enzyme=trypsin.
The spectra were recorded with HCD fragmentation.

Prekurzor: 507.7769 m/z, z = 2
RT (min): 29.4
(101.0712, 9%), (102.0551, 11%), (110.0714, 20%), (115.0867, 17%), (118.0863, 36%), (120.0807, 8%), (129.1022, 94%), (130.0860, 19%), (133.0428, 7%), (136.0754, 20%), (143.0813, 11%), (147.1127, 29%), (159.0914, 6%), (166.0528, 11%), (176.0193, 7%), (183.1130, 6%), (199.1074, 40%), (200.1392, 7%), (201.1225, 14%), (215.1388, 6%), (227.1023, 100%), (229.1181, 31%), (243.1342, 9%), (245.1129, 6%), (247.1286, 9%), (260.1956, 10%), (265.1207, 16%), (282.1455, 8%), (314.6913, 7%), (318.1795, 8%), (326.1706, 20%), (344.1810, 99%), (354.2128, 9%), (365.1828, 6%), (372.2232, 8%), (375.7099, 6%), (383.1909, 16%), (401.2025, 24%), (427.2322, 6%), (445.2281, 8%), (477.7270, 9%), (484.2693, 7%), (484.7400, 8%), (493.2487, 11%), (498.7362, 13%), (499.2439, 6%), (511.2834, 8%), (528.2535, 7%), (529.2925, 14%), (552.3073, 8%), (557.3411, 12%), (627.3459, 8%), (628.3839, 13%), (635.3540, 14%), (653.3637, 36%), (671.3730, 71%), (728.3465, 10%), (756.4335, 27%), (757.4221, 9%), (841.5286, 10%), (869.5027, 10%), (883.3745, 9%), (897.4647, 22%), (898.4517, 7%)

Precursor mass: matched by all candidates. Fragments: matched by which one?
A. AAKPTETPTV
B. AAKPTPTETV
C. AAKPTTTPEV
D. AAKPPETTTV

Option C: AAKPTTTPEV. b and y ions matched to peaks: 3 for A, 3 for B, 7 for C and 3 for D.

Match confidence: fairly high
Ion assignments: y1 +V = 118.0863, y2 +E = 247.1286, y3 +P = 344.1810, y4 +T = 445.2281, b2 +AA = 143.0813, b7 = 671.3730, b9 +PE = 897.4647, y2-H2O = 229.1181, y3-H2O = 326.1706, b6-H2O = 552.3073, b7-H2O = 653.3637, b8-H2O++ = 375.7099, a2 = 115.0867, PTTT internal = 401.2025, E immonium = 102.0551